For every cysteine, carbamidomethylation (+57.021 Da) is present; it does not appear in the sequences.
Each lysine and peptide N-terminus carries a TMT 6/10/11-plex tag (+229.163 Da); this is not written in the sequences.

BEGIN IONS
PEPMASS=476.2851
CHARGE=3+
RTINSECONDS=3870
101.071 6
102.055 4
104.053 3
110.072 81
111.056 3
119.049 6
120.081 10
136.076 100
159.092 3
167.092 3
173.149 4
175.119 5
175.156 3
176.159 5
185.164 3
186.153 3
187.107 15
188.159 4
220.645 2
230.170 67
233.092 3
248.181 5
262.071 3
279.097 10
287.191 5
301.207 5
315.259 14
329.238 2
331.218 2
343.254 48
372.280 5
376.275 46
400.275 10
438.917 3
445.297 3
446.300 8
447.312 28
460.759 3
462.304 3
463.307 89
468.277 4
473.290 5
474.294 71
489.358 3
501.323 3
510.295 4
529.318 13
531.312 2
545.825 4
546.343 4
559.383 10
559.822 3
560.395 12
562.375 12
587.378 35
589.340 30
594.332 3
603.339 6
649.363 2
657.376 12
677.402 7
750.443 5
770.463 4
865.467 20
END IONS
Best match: LMIYDVSK (secure)
Modified residues: only the fixed ones
Precursor mass error: +1.9 ppm
Backbone bonds with an ion: 7 of 7
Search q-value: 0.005
Protein match: Immunoglobulin lambda variable 2-11 (IGLV2-11, P01706)
Species: Homo sapiens
Observed mass: 1425.833 Da
Fragment annotation: 104.05 = Imm-M; 136.08 = Imm-Y; 187.11 = int VS; 230.17 = whole tag; 279.10 = int YD; 315.26 = a1; 343.25 = b1; 376.28 = y1; 445.30 = y2-H2O; 446.30 = a2; 463.31 = y2; 468.28 = y6-H2O^2+; 474.29 = b2; 559.38 = a3; 562.38 = y3; 587.38 = b3; 677.40 = y4; 750.44 = b4; 865.47 = b5

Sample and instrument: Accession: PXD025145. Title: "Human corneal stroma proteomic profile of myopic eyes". Sample species: Homo sapiens. Recorded for this sample: run type: fraction series; material: corneal stroma tissue (surgical lenticule); clinical group: myopia; tmt channels: low myopia (3 pools) and high myopia (3 pools); fraction: fraction 14. The enzyme used for digestion was trypsin. Instrument: Q Exactive; fragmentation: HCD.